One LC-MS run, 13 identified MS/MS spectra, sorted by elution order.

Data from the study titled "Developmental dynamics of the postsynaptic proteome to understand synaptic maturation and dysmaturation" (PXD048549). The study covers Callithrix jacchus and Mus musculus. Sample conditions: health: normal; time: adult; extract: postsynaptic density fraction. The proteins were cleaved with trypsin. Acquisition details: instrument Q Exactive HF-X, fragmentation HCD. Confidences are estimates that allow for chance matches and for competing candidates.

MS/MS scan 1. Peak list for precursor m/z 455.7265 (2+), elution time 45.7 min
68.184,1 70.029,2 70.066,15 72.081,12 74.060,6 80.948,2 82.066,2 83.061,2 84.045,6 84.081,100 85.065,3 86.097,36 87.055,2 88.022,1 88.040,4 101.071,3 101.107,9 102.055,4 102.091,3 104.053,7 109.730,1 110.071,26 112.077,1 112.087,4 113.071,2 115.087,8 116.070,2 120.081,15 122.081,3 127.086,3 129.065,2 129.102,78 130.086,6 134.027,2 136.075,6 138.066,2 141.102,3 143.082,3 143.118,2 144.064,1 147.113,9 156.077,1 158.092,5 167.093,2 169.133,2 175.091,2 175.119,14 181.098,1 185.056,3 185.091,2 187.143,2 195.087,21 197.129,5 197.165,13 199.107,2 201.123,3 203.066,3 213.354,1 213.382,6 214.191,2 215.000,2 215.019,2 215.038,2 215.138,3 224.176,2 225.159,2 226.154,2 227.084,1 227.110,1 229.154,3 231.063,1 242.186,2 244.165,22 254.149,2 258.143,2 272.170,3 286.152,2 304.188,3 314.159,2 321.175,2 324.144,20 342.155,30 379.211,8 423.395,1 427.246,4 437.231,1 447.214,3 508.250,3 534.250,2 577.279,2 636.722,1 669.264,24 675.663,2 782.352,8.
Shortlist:
1. KIC(cm)EGFR [0.99]
Modifications: carboxymethylation on C3; Calculated mass: 909.4378 Da; Mass error: +0.7 ppm; Share of listed intensity explained: 37%
Labelled peaks: y1 at 175.119, y3 at 379.211, y4 at 508.250, y5 at 669.264, y6 at 782.352, b2 at 242.186, y1-NH3 at 158.092, b2-H2O at 224.176, b2-NH3 at 225.159, a1 at 101.107, a2 at 214.191, p-NH3(2+) at 447.214, immonium E-H2O at 84.045, immonium K-NH3 at 84.081, immonium L/I at 86.097, immonium E at 102.055, immonium R-NH3 at 112.087, immonium F at 120.081

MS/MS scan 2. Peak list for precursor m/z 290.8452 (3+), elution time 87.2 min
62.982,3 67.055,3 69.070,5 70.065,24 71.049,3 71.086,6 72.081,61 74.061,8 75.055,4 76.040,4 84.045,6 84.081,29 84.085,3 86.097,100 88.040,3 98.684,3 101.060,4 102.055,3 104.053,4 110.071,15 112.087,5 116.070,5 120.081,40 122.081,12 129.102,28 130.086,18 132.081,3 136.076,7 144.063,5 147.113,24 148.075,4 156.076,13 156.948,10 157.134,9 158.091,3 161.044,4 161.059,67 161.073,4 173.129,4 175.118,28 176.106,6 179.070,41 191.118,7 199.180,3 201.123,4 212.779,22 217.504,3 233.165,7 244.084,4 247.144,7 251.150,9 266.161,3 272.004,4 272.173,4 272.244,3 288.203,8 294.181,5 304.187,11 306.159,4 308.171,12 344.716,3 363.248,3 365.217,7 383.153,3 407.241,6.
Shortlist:
1. IHGVVAFK [0.98]
Modifications: none; Calculated mass: 869.5123 Da; Mass error: +1.7 ppm; Share of listed intensity explained: 47%
Labelled peaks: y1 at 147.113, y1(2+) at 74.061, y2 at 294.181, y3 at 365.217, b2 at 251.150, b3 at 308.171, b4 at 407.241, y1-H2O at 129.102, y1-NH3 at 130.086, immonium V at 72.081, immonium K-NH3 at 84.081, immonium L/I at 86.097, immonium H at 110.071, immonium F at 120.081

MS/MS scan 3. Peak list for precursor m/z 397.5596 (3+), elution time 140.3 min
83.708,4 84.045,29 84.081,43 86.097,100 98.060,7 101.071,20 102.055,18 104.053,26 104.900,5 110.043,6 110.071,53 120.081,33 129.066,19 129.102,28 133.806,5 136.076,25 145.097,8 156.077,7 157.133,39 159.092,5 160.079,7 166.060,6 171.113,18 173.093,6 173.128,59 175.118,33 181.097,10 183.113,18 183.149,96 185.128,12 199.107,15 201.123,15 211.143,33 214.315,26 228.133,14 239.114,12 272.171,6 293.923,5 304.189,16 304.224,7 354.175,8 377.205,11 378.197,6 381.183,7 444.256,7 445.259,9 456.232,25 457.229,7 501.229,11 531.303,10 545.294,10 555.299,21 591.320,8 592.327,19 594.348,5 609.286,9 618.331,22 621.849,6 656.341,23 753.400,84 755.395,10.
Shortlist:
1. GAVPLPTVSGHR [0.99]
Modifications: none; Calculated mass: 1189.6568 Da; Mass error: +0.2 ppm; Share of listed intensity explained: 33%; Protein match: Microtubule associated protein 1A (MAP1A, F7HYN0)
Labelled peaks: y1 at 175.118, y4 at 456.232, y5 at 555.299, y6 at 656.341, y7 at 753.400, y7(2+) at 377.205, b2 at 129.066, b3 at 228.133, a2 at 101.071, immonium L/I at 86.097, immonium H at 110.071
Apparently also in the isolation window: KNEEVMTHSGLWR (4+, m/z 397.45): b4 at 501.229, y4 at 531.303, y5 at 618.331, y6 at 755.395

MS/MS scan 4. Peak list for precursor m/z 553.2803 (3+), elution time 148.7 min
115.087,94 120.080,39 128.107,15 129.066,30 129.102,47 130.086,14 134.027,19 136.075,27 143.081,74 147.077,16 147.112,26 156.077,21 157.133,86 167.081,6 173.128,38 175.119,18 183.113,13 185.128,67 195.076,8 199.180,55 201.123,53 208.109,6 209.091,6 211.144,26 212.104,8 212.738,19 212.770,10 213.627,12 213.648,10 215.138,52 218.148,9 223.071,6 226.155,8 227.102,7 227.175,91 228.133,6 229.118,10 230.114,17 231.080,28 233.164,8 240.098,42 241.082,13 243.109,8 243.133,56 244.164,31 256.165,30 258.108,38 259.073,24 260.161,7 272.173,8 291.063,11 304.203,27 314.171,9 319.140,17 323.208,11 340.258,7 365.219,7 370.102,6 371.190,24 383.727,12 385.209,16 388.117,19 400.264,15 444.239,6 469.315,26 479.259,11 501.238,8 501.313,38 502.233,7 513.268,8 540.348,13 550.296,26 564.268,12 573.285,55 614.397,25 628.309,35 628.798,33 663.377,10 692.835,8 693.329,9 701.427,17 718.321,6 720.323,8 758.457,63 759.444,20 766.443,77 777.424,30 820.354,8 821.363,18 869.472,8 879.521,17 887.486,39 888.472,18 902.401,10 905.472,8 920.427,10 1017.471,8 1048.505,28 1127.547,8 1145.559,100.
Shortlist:
1. AALEQPC(cm)EGSLTRPK [0.99]
Modifications: carboxymethylation on C7; Calculated mass: 1656.8141 Da; Mass error: +3.0 ppm; Share of listed intensity explained: 37%
Labelled peaks: y1 at 147.112, y2 at 244.164, y3 at 400.264, y4 at 501.313, y5 at 614.397, y6 at 701.427, y7 at 758.457, y8 at 887.486, y9 at 1048.505, y10 at 1145.559, y10(2+) at 573.285, b2 at 143.081, b3 at 256.165, b4 at 385.209, b5 at 513.268, y1-H2O at 129.102, y1-NH3 at 130.086, y2-H2O at 226.155, y8-H2O at 869.472, y10-H2O at 1127.547, y11-H2O(2+) at 628.309, y11-NH3(2+) at 628.798, y12-H2O(2+) at 692.835, y12-NH3(2+) at 693.329, a2 at 115.087, internal ALE at 314.171, internal LEQ at 371.190, internal PC(cm)E at 388.117

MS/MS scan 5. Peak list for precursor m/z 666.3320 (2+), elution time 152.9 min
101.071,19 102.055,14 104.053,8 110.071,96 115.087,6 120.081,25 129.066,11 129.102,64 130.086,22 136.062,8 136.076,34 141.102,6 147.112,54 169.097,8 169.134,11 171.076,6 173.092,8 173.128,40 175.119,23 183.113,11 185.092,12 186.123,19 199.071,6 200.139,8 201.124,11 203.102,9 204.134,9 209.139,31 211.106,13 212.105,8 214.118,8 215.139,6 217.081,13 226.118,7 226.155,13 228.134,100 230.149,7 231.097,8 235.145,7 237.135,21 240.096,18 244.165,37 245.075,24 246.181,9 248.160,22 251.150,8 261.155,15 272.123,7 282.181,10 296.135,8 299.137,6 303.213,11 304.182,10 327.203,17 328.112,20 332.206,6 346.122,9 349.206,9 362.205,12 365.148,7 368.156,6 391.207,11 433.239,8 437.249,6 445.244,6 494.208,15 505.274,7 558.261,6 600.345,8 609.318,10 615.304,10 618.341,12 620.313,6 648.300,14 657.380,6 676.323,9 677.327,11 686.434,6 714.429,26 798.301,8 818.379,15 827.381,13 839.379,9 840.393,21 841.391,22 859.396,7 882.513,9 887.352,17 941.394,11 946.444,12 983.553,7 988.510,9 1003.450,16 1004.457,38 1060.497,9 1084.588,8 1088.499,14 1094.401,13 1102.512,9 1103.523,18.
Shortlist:
1. SREELPDNFPK [0.85]
2. another sequence or form [0.15]
Modifications: none; Calculated mass: 1330.6517 Da; Mass error: -1.7 ppm; Share of listed intensity explained: 19%
Labelled peaks: y1 at 147.112, y2 at 244.165, y4 at 505.274, b5 at 615.304, b7 at 827.381, b9 at 1088.499, y1-H2O at 129.102, y1-NH3 at 130.086, y2-H2O at 226.155, a9 at 1060.497, immonium E at 102.055, immonium F at 120.081
Apparently also in the isolation window: INVYYNEATGGK (2+, m/z 664.83): y2 at 204.134, b2 at 228.134, y3 at 261.155, b3 at 327.203, y4 at 362.205, y5 at 433.239, y7 at 676.323

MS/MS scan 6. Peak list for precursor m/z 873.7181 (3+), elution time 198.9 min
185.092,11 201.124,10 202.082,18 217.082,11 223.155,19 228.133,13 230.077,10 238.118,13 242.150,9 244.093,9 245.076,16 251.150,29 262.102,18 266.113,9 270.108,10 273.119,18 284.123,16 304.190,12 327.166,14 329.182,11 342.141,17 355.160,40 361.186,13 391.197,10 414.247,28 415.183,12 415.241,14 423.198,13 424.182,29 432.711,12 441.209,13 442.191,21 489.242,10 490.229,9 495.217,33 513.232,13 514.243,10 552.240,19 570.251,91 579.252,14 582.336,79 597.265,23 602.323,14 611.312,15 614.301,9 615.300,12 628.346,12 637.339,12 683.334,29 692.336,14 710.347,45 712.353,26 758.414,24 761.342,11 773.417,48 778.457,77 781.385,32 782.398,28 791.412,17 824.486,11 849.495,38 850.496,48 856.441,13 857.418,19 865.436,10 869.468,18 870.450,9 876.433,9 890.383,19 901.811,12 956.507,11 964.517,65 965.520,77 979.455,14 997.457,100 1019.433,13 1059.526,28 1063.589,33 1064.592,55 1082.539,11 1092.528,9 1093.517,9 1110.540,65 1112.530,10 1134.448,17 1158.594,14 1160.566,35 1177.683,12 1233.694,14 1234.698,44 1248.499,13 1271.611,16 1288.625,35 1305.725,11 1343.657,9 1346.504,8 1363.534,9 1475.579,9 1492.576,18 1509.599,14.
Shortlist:
1. HLGDSSLATDLPSAKDDFEEDNNE [0.90]
Modifications: none; Calculated mass: 2618.1256 Da; Mass error: +2.6 ppm; Share of listed intensity explained: 23%; Protein match: Ankyrin 2 (ANK2, A0A2R8MG44)
Labelled peaks: y2 at 262.102, y13 at 1509.599, b2 at 251.150, b4 at 423.198, b6 at 597.265, b7 at 710.347, b8 at 781.385, b8(2+) at 391.197, b10 at 997.457, b11 at 1110.540, b14(2+) at 683.334, y2-H2O at 244.093, y2-NH3 at 245.076, y13-NH3 at 1492.576, b6-H2O at 579.252, b7-H2O at 692.336, b9-H2O(2+) at 432.711, b10-H2O at 979.455, b10-H2O(2+) at 490.229, b11-H2O at 1092.528, a2 at 223.155

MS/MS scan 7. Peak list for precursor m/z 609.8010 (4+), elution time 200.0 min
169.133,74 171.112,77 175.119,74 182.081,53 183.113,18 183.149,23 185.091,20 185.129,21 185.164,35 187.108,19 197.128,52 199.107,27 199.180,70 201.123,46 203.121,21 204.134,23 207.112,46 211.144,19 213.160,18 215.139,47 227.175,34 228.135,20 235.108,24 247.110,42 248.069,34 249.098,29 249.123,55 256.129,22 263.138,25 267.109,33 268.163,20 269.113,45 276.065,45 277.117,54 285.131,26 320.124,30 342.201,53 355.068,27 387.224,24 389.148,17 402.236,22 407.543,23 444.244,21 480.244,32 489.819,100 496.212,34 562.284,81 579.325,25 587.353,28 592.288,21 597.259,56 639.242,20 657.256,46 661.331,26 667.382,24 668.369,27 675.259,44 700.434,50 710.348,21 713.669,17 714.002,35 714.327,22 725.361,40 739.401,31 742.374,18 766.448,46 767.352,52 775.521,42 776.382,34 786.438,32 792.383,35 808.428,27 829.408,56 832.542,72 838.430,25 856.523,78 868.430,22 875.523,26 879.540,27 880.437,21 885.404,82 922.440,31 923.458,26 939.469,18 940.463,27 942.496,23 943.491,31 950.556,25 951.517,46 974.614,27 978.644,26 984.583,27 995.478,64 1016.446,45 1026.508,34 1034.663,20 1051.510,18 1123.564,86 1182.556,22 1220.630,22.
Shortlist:
1. FHDTSSPLMVTPPSAEAHWAVR [0.99]
Modifications: none; Calculated mass: 2435.1692 Da; Mass error: +2.3 ppm; Share of listed intensity explained: 20%; Protein match: Epidermal growth factor receptor substrate 15-like 1 (EPS15L1, U3CXN3)
Labelled peaks: y1 at 175.119, y5 at 668.369, y6 at 739.401, y7 at 868.430, y8 at 939.469, y9 at 1026.508, y10 at 1123.564, y10(2+) at 562.284, y11 at 1220.630, y11(3+) at 407.543, y12(2+) at 661.331, y14(2+) at 776.382, b2 at 285.131, b8 at 885.404, b9 at 1016.446, y8-NH3 at 922.440, b6-H2O at 657.256

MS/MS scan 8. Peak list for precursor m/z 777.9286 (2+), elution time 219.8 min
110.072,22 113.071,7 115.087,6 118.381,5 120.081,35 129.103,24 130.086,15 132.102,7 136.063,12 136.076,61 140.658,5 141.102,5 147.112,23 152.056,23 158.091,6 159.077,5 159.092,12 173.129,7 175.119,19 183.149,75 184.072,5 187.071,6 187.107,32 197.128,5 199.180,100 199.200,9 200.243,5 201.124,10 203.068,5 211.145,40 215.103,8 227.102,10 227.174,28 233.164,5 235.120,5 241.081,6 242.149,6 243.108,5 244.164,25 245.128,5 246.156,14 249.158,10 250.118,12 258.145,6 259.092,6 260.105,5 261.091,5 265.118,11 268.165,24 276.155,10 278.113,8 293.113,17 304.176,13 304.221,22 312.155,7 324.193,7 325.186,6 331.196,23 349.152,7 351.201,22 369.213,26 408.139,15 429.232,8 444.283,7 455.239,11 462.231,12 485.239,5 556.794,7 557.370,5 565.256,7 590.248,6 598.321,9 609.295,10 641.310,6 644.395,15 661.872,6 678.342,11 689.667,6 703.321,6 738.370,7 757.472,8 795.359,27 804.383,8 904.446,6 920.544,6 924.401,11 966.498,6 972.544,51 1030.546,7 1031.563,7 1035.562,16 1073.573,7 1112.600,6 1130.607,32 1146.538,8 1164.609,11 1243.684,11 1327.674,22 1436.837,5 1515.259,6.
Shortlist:
1. DVPLGTPLC(cm)IIVEK [0.95]
Modifications: carboxymethylation on C9; Calculated mass: 1553.8375 Da; Mass error: +3.3 ppm; Share of listed intensity explained: 18%; Protein match: Acetyltransferase component of pyruvate dehydrogenase complex (DLAT, U3CZZ0)
Labelled peaks: y1 at 147.112, y2 at 276.155, y8 at 972.544, y9 at 1073.573, y10 at 1130.607, y11 at 1243.684, b2 at 215.103, b3 at 312.155, y1-H2O at 129.103, y1-NH3 at 130.086, y2-H2O at 258.145, y10-H2O at 1112.600, y10-H2O(2+) at 556.794, y12-H2O(2+) at 661.872, a2 at 187.107
Apparently also in the isolation window: AFVHWYVGEGMEEGEFSEAR (3+, m/z 777.34): y1 at 175.119, y2 at 246.156, b4 at 455.239, y4 at 462.231, y5 at 609.295, y7 at 795.359, b6 at 804.383, y8 at 924.401, b10 at 1146.538

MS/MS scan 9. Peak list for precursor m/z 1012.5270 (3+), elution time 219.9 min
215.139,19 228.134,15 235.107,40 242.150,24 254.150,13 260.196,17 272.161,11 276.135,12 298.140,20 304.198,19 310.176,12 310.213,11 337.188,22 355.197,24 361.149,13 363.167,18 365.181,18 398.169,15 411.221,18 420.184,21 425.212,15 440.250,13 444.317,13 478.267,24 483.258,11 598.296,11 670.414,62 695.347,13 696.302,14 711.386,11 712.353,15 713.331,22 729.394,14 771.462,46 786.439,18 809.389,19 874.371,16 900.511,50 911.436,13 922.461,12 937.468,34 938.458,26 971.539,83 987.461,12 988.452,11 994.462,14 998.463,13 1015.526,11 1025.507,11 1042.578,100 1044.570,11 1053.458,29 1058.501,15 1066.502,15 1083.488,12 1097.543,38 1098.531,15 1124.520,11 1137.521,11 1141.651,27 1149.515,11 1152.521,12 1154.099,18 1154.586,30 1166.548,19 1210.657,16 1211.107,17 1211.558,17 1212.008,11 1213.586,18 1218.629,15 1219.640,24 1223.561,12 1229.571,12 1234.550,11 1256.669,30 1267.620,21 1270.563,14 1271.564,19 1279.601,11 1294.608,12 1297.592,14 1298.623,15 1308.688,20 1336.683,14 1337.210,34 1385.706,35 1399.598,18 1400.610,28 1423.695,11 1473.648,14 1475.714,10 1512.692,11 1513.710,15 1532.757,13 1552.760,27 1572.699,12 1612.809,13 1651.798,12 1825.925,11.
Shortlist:
1. SFQGPVLIGSSHGGVNIEDVAAETPEAIIK [0.99]
Modifications: none; Calculated mass: 3034.5611 Da; Mass error: -0.6 ppm; Share of listed intensity explained: 44%; Protein match: Succinate--CoA ligase [ADP-forming] subunit beta, mitochondrial (SUCLA2, A0A8I4A1T5)
Labelled peaks: y2 at 260.196, y4 at 444.317, y6 at 670.414, y7 at 771.462, y8 at 900.511, y9 at 971.539, y10 at 1042.578, y11 at 1141.651, y12 at 1256.669, y13 at 1385.706, y18 at 1825.925, y20(2+) at 1025.507, y22(2+) at 1097.543, y23(2+) at 1154.099, y24(2+) at 1210.657, y26(2+) at 1308.688, y27(2+) at 1337.210, b2 at 235.107, b3 at 363.167, b4 at 420.184, b7 at 729.394, b13 at 1267.620, b6-H2O at 598.296, b7-H2O at 711.386, b7-NH3 at 712.353, internal VAA at 242.150, internal GPV at 254.150, internal PEA at 298.140, internal PVL at 310.213, internal PEAI at 411.221

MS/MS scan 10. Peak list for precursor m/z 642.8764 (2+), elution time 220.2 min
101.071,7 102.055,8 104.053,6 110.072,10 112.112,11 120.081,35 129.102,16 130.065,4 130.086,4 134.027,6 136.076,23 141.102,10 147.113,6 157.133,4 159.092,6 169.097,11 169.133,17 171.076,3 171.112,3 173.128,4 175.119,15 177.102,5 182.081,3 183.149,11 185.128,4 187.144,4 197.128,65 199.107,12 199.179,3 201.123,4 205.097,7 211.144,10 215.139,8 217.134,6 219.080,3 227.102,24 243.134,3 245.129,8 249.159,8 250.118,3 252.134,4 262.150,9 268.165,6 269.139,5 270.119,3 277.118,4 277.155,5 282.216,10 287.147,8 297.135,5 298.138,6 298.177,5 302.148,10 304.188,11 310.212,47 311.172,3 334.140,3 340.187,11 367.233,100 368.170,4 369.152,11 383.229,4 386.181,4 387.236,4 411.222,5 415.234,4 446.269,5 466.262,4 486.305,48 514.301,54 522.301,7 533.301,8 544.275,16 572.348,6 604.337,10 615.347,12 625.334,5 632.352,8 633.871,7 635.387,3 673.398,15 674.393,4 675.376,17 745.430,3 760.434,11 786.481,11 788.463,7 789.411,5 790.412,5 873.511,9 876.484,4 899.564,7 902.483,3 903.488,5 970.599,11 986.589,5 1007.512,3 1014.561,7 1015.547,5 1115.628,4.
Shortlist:
1. QWALLTGLVGAR [0.90]
Modifications: none; Calculated mass: 1283.7350 Da; Mass error: +2.5 ppm; Share of listed intensity explained: 11%
Labelled peaks: y1 at 175.119, y6 at 572.348, y7 at 673.398, y8 at 786.481, y9 at 899.564, y10 at 970.599, b3 at 386.181, b2-H2O at 297.135, b3-H2O at 368.170, b3-NH3 at 369.152, a1 at 101.071, a2 at 287.147, p-H2O(2+) at 633.871, immonium W at 159.092

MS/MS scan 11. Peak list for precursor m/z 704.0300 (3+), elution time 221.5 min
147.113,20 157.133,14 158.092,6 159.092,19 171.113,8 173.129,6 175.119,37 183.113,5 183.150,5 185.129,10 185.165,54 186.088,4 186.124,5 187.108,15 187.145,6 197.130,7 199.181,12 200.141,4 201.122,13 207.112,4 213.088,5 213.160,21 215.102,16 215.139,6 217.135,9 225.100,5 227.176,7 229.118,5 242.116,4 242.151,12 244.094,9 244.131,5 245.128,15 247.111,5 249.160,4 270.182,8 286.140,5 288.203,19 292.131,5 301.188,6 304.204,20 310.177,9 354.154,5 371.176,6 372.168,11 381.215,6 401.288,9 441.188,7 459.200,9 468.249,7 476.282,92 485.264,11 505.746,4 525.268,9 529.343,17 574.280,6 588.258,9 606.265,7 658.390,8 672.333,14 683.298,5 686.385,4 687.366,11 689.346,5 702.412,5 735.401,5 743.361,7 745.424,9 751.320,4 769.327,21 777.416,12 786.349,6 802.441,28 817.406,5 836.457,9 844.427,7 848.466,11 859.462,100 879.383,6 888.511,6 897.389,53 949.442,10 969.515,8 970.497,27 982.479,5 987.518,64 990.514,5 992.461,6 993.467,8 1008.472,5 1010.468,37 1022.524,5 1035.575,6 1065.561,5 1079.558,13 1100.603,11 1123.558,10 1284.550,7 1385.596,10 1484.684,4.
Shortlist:
1. SFHSFYQLLQGGSEQILR [0.99]
Modifications: none; Calculated mass: 2109.0643 Da; Mass error: +1.8 ppm; Share of listed intensity explained: 47%; Protein match: Unconventional myosin-Id (MYO1D, F7IG85)
Labelled peaks: y1 at 175.119, y2 at 288.203, y3 at 401.288, y4 at 529.343, y5 at 658.390, y6 at 745.424, y7 at 802.441, y8 at 859.462, y9 at 987.518, y10 at 1100.603, b3 at 372.168, b4 at 459.200, b5 at 606.265, b6 at 769.327, b7 at 897.389, b8 at 1010.468, b8(2+) at 505.746, b9 at 1123.558, y1-NH3 at 158.092, y9-H2O at 969.515, y9-NH3 at 970.497, y9-H2O(2+) at 485.264, b3-H2O at 354.154, b4-H2O at 441.188, b5-H2O at 588.258, b6-H2O at 751.320, b7-H2O at 879.383, b8-H2O at 992.461, a2 at 207.112, a8 at 982.479, internal QG at 186.088, internal LL-CO at 199.181, internal HS at 225.100, internal LL at 227.176, internal QL at 242.151, internal YQ at 292.131

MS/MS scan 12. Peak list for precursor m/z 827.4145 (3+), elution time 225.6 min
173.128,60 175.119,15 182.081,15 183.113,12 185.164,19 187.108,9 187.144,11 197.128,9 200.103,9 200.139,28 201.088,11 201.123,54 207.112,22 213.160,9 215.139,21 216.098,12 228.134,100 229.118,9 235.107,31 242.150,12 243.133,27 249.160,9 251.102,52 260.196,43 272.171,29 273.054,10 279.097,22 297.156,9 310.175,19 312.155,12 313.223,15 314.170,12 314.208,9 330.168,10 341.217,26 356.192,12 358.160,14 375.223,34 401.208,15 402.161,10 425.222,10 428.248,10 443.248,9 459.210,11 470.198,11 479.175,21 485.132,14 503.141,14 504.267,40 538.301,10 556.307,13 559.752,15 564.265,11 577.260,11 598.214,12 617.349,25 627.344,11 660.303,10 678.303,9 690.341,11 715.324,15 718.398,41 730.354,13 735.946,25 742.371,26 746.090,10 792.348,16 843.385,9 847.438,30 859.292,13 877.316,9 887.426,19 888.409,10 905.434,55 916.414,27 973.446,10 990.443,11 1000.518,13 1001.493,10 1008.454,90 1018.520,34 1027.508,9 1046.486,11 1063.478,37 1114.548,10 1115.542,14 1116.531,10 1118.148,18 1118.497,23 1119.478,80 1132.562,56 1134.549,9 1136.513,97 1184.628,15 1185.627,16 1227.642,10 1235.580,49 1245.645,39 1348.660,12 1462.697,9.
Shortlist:
1. AGVLSQADYLNLVQC(cm)ETLEDLK [0.99]
Modifications: carboxymethylation on C15; Calculated mass: 2479.2152 Da; Mass error: +2.6 ppm; Share of listed intensity explained: 68%
Labelled peaks: y2 at 260.196, y3 at 375.223, y4 at 504.267, y5 at 617.349, y6 at 718.398, y7 at 847.438, y8 at 1008.454, y9 at 1136.513, y10 at 1235.580, y11 at 1348.660, y12 at 1462.697, b3 at 228.134, b4 at 341.217, b5 at 428.248, b6 at 556.307, b7 at 627.344, b8 at 742.371, b9 at 905.434, b10 at 1018.520, b11 at 1132.562, b12 at 1245.645, y8-H2O at 990.443, y9-H2O at 1118.497, y9-NH3 at 1119.478, y9-H2O(2+) at 559.752, b6-H2O at 538.301, b9-H2O at 887.426, b9-NH3 at 888.409, b10-NH3 at 1001.493, b11-H2O at 1114.548, b11-NH3 at 1115.542, b12-H2O at 1227.642, a3 at 200.139, a4 at 313.223, internal LS-CO at 173.128, internal LS-H2O at 183.113, internal VL-CO at 185.164, internal TL-CO at 187.144, internal TL-H2O at 197.128, internal QA at 200.103, internal LS at 201.123, internal VL at 213.160, internal TL at 215.139, internal SQ at 216.098, internal DL at 229.118, internal LE at 243.133, internal DY-CO at 251.102, internal DY at 279.097, internal LED at 358.160, internal SQAD at 402.161, internal TLED at 459.210

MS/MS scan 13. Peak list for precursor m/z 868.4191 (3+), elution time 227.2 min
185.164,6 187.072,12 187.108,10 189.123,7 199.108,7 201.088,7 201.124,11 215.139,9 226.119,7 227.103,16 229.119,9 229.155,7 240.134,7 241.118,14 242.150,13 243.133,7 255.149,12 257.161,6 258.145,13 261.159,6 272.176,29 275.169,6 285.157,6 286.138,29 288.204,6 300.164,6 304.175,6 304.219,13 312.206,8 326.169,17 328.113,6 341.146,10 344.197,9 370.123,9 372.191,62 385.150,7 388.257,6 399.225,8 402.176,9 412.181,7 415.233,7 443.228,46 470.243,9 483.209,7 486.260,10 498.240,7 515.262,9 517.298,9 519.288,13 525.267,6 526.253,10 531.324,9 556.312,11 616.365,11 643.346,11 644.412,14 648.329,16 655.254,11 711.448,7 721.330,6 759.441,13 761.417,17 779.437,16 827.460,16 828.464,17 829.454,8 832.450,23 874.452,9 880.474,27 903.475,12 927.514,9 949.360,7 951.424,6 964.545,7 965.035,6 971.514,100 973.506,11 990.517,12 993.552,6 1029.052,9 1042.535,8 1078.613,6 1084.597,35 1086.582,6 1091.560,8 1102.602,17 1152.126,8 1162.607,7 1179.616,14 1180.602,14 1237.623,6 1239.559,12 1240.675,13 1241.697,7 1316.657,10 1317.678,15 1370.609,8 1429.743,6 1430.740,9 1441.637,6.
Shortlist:
1. (pyro)-QEELGDLVDKEMAATSAAIETATAR [0.99]
Modifications: cyclisation to pyroglutamate on the N-terminus; Calculated mass: 2602.2432 Da; Mass error: -3.0 ppm; Share of listed intensity explained: 15%; Protein match: Huntingtin-interacting protein 1 (HIP1, U3CJZ5)
Labelled peaks: y5 at 519.288, y6 at 648.329, y7 at 761.417, y8 at 832.450, y9 at 903.475, y10 at 990.517, y11 at 1091.560, y12 at 1162.607, b3 at 370.123, b4 at 483.209, b6 at 655.254, b11 at 1239.559, b12 at 1370.609, b13 at 1441.637, b13(2+) at 721.330, y10-NH3 at 973.506, y24-H2O(2+) at 1237.623